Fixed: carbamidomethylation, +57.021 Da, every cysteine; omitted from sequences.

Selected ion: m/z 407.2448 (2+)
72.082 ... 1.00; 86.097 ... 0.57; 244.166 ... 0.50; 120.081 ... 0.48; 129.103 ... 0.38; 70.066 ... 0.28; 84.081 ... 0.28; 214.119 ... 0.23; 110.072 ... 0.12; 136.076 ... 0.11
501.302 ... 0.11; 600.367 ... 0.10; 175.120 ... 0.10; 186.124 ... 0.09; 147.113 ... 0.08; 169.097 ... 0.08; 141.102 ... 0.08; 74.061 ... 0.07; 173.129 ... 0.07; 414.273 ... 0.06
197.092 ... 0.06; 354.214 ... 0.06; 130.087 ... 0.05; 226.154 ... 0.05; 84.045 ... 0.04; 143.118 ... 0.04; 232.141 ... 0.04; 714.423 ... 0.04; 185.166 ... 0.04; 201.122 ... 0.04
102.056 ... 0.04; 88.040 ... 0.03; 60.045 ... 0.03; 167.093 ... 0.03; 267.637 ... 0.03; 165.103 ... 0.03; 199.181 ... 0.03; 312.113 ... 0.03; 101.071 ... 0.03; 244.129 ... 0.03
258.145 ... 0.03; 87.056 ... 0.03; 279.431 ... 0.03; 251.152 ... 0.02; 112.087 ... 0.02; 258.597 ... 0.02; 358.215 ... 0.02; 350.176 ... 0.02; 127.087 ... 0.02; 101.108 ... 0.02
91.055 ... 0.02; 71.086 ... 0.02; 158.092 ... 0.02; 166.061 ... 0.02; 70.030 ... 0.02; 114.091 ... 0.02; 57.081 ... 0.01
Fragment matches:
- y1, 147.113
- y2, 244.166
- y4, 414.273
- y5, 501.302
- y5^2+, 251.152
- y6, 600.367
- y7, 714.423
- b2, 214.119
- y1-18, 129.103
- y1-17, 130.087
- y2-18, 226.154
- b2-17, 197.092
- a2, 186.124
- int. VSG, 244.129
- int. SGL, 258.145
- imm S, 60.045
- imm P, 70.066
- imm V, 72.082
- imm K-17, 84.081
- imm L/I, 86.097
- imm N, 87.056
- imm K, 101.108
Sequence: VNVSGLPK [secure]
Modified residues: none | Formula: C36H64N10O11 | Theoretical neutral mass: 812.4756 Da | Precursor mass error: -0.7 ppm | Matched intensity: 68% | Species: Candida albicans

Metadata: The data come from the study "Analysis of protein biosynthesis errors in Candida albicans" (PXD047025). The origin of the sample is Candida albicans. The digest was prepared with trypsin. Source instrument: Q Exactive.